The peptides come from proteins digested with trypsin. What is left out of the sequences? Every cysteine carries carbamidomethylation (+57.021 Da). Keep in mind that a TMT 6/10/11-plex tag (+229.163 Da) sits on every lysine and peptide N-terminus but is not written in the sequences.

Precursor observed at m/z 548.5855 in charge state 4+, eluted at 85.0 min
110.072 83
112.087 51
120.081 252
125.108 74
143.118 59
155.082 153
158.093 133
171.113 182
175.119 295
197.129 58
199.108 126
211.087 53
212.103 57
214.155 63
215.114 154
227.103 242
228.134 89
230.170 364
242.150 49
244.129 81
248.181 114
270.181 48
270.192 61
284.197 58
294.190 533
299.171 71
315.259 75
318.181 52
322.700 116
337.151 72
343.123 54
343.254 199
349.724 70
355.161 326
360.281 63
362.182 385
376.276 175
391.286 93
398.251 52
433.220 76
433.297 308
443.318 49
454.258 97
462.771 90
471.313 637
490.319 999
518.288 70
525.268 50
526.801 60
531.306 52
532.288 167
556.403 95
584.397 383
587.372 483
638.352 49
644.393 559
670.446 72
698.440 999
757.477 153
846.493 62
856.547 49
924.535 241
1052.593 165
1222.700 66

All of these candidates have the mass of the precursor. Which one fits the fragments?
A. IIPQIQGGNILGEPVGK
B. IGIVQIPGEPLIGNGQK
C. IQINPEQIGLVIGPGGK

C, IQINPEQIGLVIGPGGK. Looking at matched b and y ions, we get 3 for A, 2 for B and 16 for C.

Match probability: 99%
Identified fragments: [(376.276, "y1"), (433.297, "y2"), (490.319, "y3"), (587.372, "y4"), (294.190, "y4^2+"), (644.393, "y5"), (322.700, "y5^2+"), (757.477, "y6"), (856.547, "y7"), (343.254, "b1"), (471.313, "b2"), (584.397, "b3"), (698.440, "b4"), (924.535, "b6"), (1052.593, "b7"), (1222.700, "b9"), (315.259, "a1"), (443.318, "a2"), (556.403, "a3"), (670.446, "a4"), (143.118, "internal-IG-CO"), (155.082, "internal-GP"), (171.113, "internal-IG"), (199.108, "internal-PE-CO"), (212.103, "internal-NP"), (214.155, "internal-QI-CO"), (227.103, "internal-PE"), (228.134, "internal-IN"), (242.150, "internal-QI"), (270.181, "internal-GLV"), (284.197, "internal-IGL"), (299.171, "internal-QIG"), (337.151, "internal-PEQ-H2O"), (355.161, "internal-PEQ"), (525.268, "internal-PEQIG"), (638.352, "internal-PEQIGL"), (230.170, "tag ion")]